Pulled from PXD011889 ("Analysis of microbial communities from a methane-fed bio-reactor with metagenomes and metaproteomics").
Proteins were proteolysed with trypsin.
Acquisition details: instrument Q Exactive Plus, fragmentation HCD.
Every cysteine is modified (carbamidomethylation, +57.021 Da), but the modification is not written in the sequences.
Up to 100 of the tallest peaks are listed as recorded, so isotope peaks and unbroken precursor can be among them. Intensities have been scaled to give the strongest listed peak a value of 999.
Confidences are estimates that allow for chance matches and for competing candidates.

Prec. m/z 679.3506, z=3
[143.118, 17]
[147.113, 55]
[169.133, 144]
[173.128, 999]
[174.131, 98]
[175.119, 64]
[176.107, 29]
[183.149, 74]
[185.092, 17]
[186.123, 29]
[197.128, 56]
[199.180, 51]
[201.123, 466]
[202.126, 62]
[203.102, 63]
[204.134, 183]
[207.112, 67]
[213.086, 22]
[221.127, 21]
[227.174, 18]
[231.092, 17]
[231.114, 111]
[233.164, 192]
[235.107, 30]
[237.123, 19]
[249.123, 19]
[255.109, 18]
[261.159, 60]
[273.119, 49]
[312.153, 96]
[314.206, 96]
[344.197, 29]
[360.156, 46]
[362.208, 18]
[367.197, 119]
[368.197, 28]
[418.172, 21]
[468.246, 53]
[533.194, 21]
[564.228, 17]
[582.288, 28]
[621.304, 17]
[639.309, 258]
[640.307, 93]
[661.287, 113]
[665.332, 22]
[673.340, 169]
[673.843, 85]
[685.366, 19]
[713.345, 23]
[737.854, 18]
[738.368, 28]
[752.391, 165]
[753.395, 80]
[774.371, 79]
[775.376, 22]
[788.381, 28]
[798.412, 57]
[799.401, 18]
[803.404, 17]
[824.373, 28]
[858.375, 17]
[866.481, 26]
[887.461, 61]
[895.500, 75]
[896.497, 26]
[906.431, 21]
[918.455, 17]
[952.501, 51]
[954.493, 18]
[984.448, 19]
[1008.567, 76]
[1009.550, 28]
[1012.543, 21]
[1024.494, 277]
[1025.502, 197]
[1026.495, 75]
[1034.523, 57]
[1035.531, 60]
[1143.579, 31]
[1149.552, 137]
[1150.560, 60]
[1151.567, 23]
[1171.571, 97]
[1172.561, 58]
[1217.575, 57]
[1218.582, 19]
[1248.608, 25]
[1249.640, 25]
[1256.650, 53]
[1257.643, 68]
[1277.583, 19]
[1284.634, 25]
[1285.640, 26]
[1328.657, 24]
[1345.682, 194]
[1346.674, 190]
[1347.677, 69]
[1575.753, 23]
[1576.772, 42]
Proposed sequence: SLLFTEPVDFLIGNTYGK, carrying a sodium ion in place of a proton (+21.982 Da) at an undetermined site
Confidence: 90%
Protein match: Nitrogenase molybdenum-iron protein beta chain (nifK, A0ABX6EGP1)
Protein positions: 435-452
Observed mass: 2035.030 Da
Explained peaks: y(1) = 147.113; internal-PV-CO = 169.133; a(2) = 173.128; a(2) isotope = 174.131; y(2)-H2O = 186.123; internal-PV = 197.128; internal-LL-CO = 199.180; b(2) = 201.123; b(2) isotope = 202.126; y(2) = 204.134; internal-FT-CO = 221.127; internal-LL = 227.174; internal-FT-H2O = 231.114; internal-LF-CO = 233.164; internal-FT = 249.123; internal-GNT-H2O = 255.109; internal-LF = 261.159; internal-GNT = 273.119; b(3) = 314.206; internal-LFT-H2O = 344.197; internal-LFT = 362.208; y(3) = 367.197; y(3) isotope = 368.197; y(4) = 468.246; y(5) = 582.288; y(6)-H2O = 621.304; y(6) = 639.309; y(6) isotope = 640.307; y(12) 2+ = 673.340; y(12) 2+ isotope = 673.843; y(13) 2+ = 737.854; y(7) = 752.391; y(7) isotope = 753.395; y(14) 2+ = 788.381; y(16) 2+ = 918.455; y(9) = 1012.543; b(9) = 1024.494; b(9) isotope = 1025.502; y(10) = 1149.552; y(10) isotope = 1150.560; y(10) 2nd isotope = 1151.567; b(10) = 1171.571; y(11) = 1248.608; a(11) = 1256.650; a(11) isotope = 1257.643; b(11) = 1284.634; b(11) isotope = 1285.640; y(12)-NH3 = 1328.657; y(12) = 1345.682; y(12) isotope = 1346.674; y(12) 2nd isotope = 1347.677; y(14) = 1575.753